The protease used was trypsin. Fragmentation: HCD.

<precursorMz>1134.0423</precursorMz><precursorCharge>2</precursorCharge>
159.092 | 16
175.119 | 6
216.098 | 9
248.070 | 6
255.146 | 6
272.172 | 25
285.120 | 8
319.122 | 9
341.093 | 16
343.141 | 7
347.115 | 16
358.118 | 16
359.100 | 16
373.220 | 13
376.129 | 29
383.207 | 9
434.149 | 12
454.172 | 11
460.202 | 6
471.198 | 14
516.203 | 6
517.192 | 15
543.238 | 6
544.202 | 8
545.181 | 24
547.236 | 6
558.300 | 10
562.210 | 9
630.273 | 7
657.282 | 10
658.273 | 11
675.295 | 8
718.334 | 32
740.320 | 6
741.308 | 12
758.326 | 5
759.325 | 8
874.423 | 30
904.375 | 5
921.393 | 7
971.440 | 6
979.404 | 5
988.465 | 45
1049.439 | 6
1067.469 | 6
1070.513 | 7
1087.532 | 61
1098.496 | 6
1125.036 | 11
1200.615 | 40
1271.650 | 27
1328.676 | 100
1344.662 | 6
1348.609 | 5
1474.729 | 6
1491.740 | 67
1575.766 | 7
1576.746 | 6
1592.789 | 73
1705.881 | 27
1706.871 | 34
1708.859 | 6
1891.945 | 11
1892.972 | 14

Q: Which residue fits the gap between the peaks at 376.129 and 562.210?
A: A gap of 186.081 fits tryptophan (W), residue mass 186.079.

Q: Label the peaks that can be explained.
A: 159.092 is W immonium, 175.119 is y1, 216.098 is b2, 248.070 is int(SC[Carbamidomethyl]), 255.146 is y2-NH3, 272.172 is y2, 319.122 is int(C[Carbamidomethyl]W-CO), 347.115 is int(C[Carbamidomethyl]W), 358.118 is b3-H2O, 359.100 is b3-NH3, 373.220 is y3, 376.129 is b3, 434.149 is int(SC[Carbamidomethyl]W), 460.202 is int(C[Carbamidomethyl]WL), 544.202 is b4-H2O, 545.181 is b4-NH3, 547.236 is int(SC[Carbamidomethyl]WL), 558.300 is y5, 562.210 is b4, 657.282 is b5-H2O, 658.273 is b5-NH3, 675.295 is b5, 718.334 is y6, 758.326 is b6-H2O, 874.423 is y8, 921.393 is b7-H2O, 971.440 is y9-NH3, 979.404 is b8-NH3, 988.465 is y9, 1067.469 is b9, 1070.513 is y10-NH3, 1087.532 is y10, 1125.036 is prec-H2O(2+), 1200.615 is y11, 1271.650 is y12, 1328.676 is y13, 1491.740 is y14, 1575.766 is y15-NH3, 1592.789 is y15, 1705.881 is y16, 1706.871 is y16+i, 1891.945 is y17

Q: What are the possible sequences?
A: QSC[Carbamidomethyl]WLTYGAIVNGVC[Carbamidomethyl]GQTPR
Assignment confidence: near certain, 99%
Alternative assignments: n/a